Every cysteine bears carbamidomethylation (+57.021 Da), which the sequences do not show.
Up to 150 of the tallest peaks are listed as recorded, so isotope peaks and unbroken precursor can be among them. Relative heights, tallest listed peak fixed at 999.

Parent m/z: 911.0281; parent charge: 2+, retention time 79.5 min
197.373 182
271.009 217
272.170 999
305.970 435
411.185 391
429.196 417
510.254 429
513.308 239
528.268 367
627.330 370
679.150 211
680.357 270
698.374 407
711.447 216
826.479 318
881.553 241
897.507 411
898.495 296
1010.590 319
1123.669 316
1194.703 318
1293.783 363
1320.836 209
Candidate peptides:
#1 [Acetyl]-GLDTVVALLADVVLQPR (0.90)
Molecular formula: C82H141N21O25 | Calculated mass: 1820.0407 Da | Cleavages seen: 10 of 16 | Protein match: Mitochondrial-processing peptidase subunit alpha (PMPCA, Q10713) | Protein positions: 159-175 | Species: Homo sapiens | Residues whose order the peaks leave open: G1-T4, L14-Q15, P16-R17
Annotated peaks: 272.170 = y2; 411.185 = b4-H2O; 429.196 = b4; 510.254 = b5-H2O; 513.308 = y4; 528.268 = b5; 627.330 = b6; 680.357 = b7-H2O; 698.374 = b7; 711.447 = y6; 826.479 = y7; 897.507 = y8; 1010.590 = y9; 1123.669 = y10; 1194.703 = y11; 1293.783 = y12

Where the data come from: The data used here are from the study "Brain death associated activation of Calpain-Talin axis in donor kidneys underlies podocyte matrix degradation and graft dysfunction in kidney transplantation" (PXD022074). The specimen is from Homo sapiens. Recorded for this sample: run type: fraction series; material: kidney cortex biopsy, pooled; fraction: gel slice 13. Peptides were produced with trypsin as the protease. Source instrument: Q Exactive HF.